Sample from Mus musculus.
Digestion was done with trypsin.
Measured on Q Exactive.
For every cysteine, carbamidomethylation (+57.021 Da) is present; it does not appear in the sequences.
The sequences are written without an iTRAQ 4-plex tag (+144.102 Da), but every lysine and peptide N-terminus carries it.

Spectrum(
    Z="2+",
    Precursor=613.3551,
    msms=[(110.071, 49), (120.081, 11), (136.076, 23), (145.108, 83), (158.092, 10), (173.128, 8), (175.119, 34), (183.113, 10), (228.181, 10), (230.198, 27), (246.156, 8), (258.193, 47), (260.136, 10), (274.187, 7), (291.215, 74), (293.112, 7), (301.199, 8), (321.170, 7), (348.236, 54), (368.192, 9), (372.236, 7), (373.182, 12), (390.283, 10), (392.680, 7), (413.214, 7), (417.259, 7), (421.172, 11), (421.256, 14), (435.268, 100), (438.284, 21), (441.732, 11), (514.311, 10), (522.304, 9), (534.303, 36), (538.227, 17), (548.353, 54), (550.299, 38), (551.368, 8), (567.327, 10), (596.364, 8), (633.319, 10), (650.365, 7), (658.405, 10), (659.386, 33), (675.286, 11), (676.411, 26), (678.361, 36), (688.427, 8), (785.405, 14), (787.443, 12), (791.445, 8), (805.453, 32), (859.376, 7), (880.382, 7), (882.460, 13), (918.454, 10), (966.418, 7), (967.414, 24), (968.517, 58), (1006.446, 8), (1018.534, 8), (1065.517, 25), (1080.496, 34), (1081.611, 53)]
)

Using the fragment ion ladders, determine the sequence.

With m/z 613.3551 and charge 2+, the precursor has a neutral mass of 1224.696 Da.

y ladder from the C-terminus, baseline water + proton = 19.018:
y1 291.215: +272.197 = K(+144.10)
y2 348.236: +57.021 = G
y3 435.268: +87.032 = S
y4 548.353: +113.085 = L/I
y5 676.411: +128.058 = Q
y6 805.453: +129.042 = E
y7 968.517: +163.064 = Y
MH+ exceeds the last y ion by 257.19, corresponding to L/I with the terminal +144.10

b series (read from the N-terminus; start 1.007, a proton):
b1 258.193: +257.186 = L/I with the terminal +144.10
b2 421.256: +163.063 = Y
b3 550.299: +129.043 = E
b4 678.361: +128.062 = Q
b5 791.445: +113.084 = L/I
The gap from the last b ion to the whole peptide (MH+, less water) is 416.25, which corresponds to a gap of unknown composition

We match the spectrum to LYEQLSGK, calculated mass 1224.696 Da. Note that the steps do not separate L from I.

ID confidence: 99%
Interpreted peaks:
| m/z | ion |
|---|---|
| 136.076 | imm(Y) |
| 145.108 | tag ion |
| 230.198 | a(1) |
| 258.193 | b(1) |
| 274.187 | y(1)-NH3 |
| 291.215 | y(1) |
| 293.112 | YE internal |
| 348.236 | y(2) |
| 417.259 | y(3)-H2O |
| 421.172 | YEQ internal |
| 421.256 | b(2) |
| 435.268 | y(3) |
| 522.304 | a(3) |
| 548.353 | y(4) |
| 550.299 | b(3) |
| 650.365 | a(4) |
| 658.405 | y(5)-H2O |
| 659.386 | y(5)-NH3 |
| 676.411 | y(5) |
| 678.361 | b(4) |
| 787.443 | y(6)-H2O |
| 791.445 | b(5) |
| 805.453 | y(6) |
| 968.517 | y(7) |